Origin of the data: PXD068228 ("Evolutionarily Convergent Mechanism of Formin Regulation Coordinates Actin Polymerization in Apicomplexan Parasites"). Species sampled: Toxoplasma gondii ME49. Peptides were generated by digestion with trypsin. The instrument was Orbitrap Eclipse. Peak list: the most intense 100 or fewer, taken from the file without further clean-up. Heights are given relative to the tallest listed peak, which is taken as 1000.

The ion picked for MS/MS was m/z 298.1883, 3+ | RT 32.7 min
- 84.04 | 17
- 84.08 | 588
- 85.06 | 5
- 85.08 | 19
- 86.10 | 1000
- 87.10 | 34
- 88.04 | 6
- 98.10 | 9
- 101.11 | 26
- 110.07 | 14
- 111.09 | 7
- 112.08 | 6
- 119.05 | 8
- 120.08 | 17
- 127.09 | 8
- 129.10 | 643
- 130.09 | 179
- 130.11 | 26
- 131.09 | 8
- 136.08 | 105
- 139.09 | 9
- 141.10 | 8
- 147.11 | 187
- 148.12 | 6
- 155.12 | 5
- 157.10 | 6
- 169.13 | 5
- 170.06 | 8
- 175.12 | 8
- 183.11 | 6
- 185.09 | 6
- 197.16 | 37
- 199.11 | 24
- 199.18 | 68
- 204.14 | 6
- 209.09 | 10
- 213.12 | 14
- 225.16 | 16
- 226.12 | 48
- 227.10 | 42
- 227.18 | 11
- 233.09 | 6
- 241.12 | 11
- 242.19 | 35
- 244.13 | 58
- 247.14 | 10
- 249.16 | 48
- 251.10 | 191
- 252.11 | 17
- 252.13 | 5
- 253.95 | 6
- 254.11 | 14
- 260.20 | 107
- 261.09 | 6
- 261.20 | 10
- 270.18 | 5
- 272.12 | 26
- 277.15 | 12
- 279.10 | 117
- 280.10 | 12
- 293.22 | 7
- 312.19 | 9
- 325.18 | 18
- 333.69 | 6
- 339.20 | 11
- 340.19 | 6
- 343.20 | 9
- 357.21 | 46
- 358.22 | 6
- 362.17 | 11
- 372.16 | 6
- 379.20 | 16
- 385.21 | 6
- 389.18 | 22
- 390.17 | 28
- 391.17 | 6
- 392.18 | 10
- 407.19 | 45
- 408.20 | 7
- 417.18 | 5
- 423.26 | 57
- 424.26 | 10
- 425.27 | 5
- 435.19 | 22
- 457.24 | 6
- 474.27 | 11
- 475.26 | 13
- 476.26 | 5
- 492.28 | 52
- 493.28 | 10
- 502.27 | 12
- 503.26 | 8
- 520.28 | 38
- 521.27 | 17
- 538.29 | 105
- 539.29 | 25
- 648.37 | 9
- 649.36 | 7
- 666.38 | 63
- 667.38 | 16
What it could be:
1. LLKDYLK, secure, 99%
PTMs: none
Elemental formula: C43H73N9O11
Calculated mass: 891.5430 Da
Precursor error: +0.1 ppm
Explained intensity: 84%
Cleavages seen: 5 of 6
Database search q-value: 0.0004
From protein: threonine--tRNA ligase (TGME49_300260, S8EWL8)
Taxon: Toxoplasma gondii
Observed mass: 891.543 Da
Residues whose order the peaks leave open: none
Fragment assignments:
  86.10 L/I immonium
  129.10 y1-H2O
  84.08 K-NH3 immonium
  251.10 int. DY-CO
  147.11 y1
  130.09 y1-NH3
  279.10 int. DY
  260.20 y2
  136.08 Y immonium
  538.29 y4
  199.18 a2
  666.38 y5
  244.13 int. KD
  423.26 y3
  249.16 int. YL-CO
  357.21 int. LKD
  407.19 int. KDY
  520.28 y4-H2O
  242.19 y2-H2O
  87.10 L/I immonium M+1
  130.11 y1-H2O M+1
  101.11 K immonium
  539.29 y4 M+1
  85.08 K-NH3 immonium M+1
  325.18 y5-NH3^2
  252.11 int. DY-CO M+1
  667.38 y5 M+1
  280.10 int. DY M+1
  277.15 int. YL
  227.18 b2
  261.20 y2 M+1
  392.18 int. DYL
  424.26 y3 M+1
  648.37 y5-H2O
  131.09 y1-NH3 M+1
  408.20 int. KDY M+1
  358.22 int. LKD M+1
  88.04 D immonium
  148.12 y1 M+1
  333.69 y5^2
  169.13 b3-H2O^2